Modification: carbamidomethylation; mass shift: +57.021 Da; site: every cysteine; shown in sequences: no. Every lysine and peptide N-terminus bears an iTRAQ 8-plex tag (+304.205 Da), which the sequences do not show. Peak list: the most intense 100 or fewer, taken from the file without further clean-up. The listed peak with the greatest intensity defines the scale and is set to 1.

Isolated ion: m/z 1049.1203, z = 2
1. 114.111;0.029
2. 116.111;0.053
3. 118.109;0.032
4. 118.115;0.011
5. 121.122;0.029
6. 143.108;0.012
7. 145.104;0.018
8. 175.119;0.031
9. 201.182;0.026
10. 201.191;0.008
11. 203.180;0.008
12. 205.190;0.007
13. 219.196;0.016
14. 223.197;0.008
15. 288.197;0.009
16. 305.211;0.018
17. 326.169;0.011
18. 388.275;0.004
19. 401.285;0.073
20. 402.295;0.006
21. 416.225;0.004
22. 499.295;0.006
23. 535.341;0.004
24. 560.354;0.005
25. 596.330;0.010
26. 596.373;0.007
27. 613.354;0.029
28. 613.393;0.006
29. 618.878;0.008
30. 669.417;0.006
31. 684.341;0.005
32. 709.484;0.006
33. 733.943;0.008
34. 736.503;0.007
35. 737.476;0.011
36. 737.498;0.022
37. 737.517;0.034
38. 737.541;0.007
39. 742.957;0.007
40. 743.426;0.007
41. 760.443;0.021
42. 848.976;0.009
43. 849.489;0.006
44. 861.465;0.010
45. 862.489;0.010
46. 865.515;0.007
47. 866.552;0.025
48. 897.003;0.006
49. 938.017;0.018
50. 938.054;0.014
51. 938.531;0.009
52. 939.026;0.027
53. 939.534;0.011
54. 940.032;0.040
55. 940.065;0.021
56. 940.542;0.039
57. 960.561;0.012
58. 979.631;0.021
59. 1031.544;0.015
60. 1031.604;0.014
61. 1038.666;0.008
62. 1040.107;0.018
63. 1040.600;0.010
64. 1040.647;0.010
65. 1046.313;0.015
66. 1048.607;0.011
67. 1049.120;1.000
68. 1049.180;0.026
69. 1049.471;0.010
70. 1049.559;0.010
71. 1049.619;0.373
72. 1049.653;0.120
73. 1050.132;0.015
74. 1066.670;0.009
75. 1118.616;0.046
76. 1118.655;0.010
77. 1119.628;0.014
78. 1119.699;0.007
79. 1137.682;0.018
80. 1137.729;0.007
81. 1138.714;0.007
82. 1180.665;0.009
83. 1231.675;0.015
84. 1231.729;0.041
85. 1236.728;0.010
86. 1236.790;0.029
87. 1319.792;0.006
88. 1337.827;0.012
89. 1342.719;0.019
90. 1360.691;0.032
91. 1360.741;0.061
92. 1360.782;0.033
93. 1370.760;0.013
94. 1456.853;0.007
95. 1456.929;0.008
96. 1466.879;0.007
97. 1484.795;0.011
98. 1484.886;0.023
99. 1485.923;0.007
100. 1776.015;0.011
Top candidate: KELSAVTFPDIIR
Reliability: 0.99
Other candidates: none close
Chemical formula: C82[13C]14H161N23[15N]2O26; From protein: Signal transducer and activator of transcription (STAT1, A0ABI7ZKF4); Residues whose order the peaks leave open: P9-D10
Peak labels: 114.11 (reporter); 116.11 (reporter); 118.11 (reporter); 118.12 (reporter); 121.12 (reporter); 175.12 (y1); 305.21 (whole tag); 326.17 (internal PDI); 401.29 (y3); 499.30 (y4-NH3); 596.33 (y5-NH3); 669.42 (b7++); 733.94 (b8-H2O++); 737.52 (b1); 742.96 (b8++); 760.44 (y6); 848.98 (b10++); 866.55 (b2); 897.00 (b11-NH3++); 960.56 (y8); 979.63 (b3); 1031.60 (y9); 1040.11 (prec-H2O++); 1040.60 (prec-H2O++ 13C); 1066.67 (b4); 1118.62 (y10); 1119.63 (y10 13C); 1119.70 (b5-H2O); 1137.73 (b5); 1231.73 (y11); 1236.79 (b6); 1319.79 (b7-H2O); 1337.83 (b7); 1342.72 (y12-H2O); 1360.74 (y12); 1466.88 (b8-H2O); 1484.89 (b8)

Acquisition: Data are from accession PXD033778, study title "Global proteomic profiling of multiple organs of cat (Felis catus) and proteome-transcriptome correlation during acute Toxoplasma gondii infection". Species sampled: Felis catus. Sample conditions: time: 7 days post-infection. The sample was digested using trypsin. Data acquired on TripleTOF 5600.